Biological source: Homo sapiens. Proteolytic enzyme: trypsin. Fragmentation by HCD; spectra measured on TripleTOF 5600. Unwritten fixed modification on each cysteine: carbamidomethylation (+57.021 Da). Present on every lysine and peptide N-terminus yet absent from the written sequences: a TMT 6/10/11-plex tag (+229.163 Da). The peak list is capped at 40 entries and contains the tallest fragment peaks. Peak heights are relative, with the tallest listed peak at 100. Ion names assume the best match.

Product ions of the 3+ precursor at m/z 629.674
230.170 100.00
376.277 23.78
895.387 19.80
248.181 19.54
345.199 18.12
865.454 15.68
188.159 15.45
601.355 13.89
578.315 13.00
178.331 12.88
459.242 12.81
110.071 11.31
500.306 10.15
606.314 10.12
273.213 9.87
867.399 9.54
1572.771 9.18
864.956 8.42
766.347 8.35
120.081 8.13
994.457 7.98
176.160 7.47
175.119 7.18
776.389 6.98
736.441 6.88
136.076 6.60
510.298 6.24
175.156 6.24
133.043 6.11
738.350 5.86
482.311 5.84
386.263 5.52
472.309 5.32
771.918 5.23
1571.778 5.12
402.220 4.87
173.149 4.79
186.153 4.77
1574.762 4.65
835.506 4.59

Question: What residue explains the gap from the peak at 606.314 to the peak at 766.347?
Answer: Measured gap 160.033 versus residue mass 160.031: a match to cysteine (C) with carbamidomethylation.

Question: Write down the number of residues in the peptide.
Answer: 10 residues long.

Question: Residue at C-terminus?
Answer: Lysine (K)

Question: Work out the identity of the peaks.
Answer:
| m/z | ion |
|---|---|
| 120.081 | imm(F) |
| 133.043 | imm(C(cam)) |
| 230.170 | intact tag |
| 345.199 | b1+ |
| 376.277 | y1+ |
| 402.220 | b2+ |
| 459.242 | b3+ |
| 578.315 | a4+ |
| 606.314 | b4+ |
| 738.350 | a5+ |
| 766.347 | b5+ |
| 771.918 | y9++ |
| 895.387 | b6+ |
| 994.457 | b7+ |

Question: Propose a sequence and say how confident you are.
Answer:
  DGGFCEVCKK: 0.99

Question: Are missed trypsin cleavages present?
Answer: Uncut after K9; total 1.

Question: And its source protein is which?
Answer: Prosaposin (PSAP, P07602), residues 405 to 414.